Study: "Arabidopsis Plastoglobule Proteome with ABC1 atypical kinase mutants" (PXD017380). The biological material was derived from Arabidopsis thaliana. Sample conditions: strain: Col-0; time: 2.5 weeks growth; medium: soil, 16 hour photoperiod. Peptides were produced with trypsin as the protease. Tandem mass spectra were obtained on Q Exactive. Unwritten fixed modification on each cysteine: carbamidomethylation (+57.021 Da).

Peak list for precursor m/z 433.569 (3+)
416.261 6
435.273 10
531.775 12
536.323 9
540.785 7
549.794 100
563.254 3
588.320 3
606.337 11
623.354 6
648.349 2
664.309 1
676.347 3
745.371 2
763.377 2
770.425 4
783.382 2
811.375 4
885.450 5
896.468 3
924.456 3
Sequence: SIGRDFSTFIR (almost certain, 99%)
Cleavages seen: 7 of 10
Ion assignments:
549.794: y9²⁺
606.337: y10²⁺
435.273: y3
536.323: y4
540.785: y9-H2O²⁺
623.354: y5
885.450: y7
770.425: y6
676.347: b6
763.377: b7
745.371: b7-H2O
648.349: a6